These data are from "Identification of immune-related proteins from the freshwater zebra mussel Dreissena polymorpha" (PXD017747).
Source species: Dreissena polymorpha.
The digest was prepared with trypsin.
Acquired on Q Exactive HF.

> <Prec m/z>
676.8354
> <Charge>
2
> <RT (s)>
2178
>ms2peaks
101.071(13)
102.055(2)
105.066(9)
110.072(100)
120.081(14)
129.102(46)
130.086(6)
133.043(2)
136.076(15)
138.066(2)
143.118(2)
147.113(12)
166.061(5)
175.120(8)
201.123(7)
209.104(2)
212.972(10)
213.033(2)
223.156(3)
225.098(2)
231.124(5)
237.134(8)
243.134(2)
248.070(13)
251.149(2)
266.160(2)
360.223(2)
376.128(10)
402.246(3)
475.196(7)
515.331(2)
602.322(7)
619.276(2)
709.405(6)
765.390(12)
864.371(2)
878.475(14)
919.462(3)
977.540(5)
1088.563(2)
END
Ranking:
#1 SC[Carbamidomethyl]QVIYGNANVK | very high
Formula: C57H93N17O19S
Explained intensity: 45%
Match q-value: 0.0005
Protein's organism: Dreissena polymorpha
Order not shown by the fragments: S1-C2, G7-A9, N10-V11
Assigned peaks: 147.113 is y1+ | 360.223 is y3+ | 602.322 is y6+ | 765.390 is y7+ | 878.475 is y8+ | 977.540 is y9+ | 248.070 is b2+ | 376.128 is b3+ | 475.196 is b4+ | 129.102 is y1-H2O+ | 130.086 is y1-NH3+ | 1088.563 is y10-NH3+ | 101.071 is immonium Q | 133.043 is immonium C(cam) | 136.076 is immonium Y